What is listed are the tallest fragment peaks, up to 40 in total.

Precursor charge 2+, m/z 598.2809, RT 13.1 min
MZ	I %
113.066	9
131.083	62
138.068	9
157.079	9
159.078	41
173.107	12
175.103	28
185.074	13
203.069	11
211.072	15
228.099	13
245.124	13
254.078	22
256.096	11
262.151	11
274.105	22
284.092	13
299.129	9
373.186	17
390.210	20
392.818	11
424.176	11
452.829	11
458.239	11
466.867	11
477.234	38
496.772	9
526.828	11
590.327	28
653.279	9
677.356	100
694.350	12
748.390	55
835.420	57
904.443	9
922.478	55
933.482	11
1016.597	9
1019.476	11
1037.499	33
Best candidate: SADSSASLSGASR
Reliability: 0.99
Could also be: none in contention
Elemental formula: C45H78N16O22
Calculated mass: 1194.5477 Da
Precursor mass error: -0.3 ppm
Share of listed intensity explained: 61%
Bond coverage: 9 of 12
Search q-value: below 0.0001
Protein: Molybdopterin synthase sulfur carrier subunit (Cgl0215, Q8NTT7)
Protein's organism: Corynebacterium glutamicum
Assigned peaks:
677.36  y7
131.08  a2
835.42  y9
748.39  y8
159.08  b2
477.23  y5
1037.50  y11
590.33  y6
274.11  b3
390.21  y4
373.19  y4-NH3
245.12  y2-NH3
256.10  b3-H2O
1019.48  y11-H2O
262.15  y2
904.44  y10-H2O

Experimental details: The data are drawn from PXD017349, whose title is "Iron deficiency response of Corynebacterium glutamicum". The analysed material came from Corynebacterium glutamicum ATCC 13032. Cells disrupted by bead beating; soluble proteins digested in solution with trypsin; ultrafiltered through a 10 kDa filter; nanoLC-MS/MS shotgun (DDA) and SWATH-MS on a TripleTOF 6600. Recorded for this sample: strain: ATCC 13032; genotype: wild type; material: cells; medium: glucose minimal medium; time: late exponential phase; treatment: regular iron; dose: 36 µM iron. The digest was prepared with trypsin. Spectrometer: TripleTOF 6600.